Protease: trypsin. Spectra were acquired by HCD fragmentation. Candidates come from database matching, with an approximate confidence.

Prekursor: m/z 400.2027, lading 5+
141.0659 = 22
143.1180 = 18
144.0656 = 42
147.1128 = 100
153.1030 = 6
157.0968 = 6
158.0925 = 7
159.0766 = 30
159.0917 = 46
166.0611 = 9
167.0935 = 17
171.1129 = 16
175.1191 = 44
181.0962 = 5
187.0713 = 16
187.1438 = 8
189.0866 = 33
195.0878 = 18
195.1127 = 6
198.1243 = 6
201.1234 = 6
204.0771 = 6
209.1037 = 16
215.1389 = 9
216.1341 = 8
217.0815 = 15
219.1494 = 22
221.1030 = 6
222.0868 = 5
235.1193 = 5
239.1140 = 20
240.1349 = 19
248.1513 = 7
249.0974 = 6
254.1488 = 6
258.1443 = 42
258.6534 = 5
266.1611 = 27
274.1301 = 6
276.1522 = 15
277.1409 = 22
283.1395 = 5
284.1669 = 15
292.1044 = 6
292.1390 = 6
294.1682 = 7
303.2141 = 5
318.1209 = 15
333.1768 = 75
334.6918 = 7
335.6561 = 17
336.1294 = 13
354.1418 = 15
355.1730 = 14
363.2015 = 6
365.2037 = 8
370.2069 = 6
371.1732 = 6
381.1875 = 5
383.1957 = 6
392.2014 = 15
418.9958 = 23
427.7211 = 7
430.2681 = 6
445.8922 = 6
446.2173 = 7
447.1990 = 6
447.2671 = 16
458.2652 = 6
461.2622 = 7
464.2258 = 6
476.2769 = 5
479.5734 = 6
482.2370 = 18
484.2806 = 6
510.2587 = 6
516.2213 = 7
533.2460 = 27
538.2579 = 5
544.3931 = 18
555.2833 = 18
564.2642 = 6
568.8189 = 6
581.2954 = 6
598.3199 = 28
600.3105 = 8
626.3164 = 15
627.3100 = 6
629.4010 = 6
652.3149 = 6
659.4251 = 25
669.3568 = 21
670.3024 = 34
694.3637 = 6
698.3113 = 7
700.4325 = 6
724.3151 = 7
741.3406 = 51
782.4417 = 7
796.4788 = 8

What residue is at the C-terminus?
Lysine [K].

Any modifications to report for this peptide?
No, none to report.

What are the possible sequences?
DTHKSEIAHRFNDLGEK - 99%

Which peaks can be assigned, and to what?
y1 at 147.1128; y3 at 333.1768; y2-H2O at 258.1443; a2 at 189.0866; internal-RFND at 533.2460; internal-HRFN at 555.2833; b4 at 482.2370; y3^2 at 167.0935; b3 at 354.1418; y2 at 276.1522; b2 at 217.0815; b3-H2O at 336.1294; internal-AHR at 365.2037; b6 at 698.3113; b4-H2O at 464.2258; b12^3 at 479.5734; internal-KSEI at 458.2652

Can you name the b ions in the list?
b2, b3, b4, b6 and b12.

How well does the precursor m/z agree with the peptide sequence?
The theoretical m/z is 400.2025, which gives an error of +0.4 ppm.

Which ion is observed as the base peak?
m/z 147.1128 is labelled y1, which refers to the last residue (K), charge 1+.

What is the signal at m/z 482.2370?
What appears at m/z 482.2370 is b4, namely the first 4 residues (DTHK), charge 1+.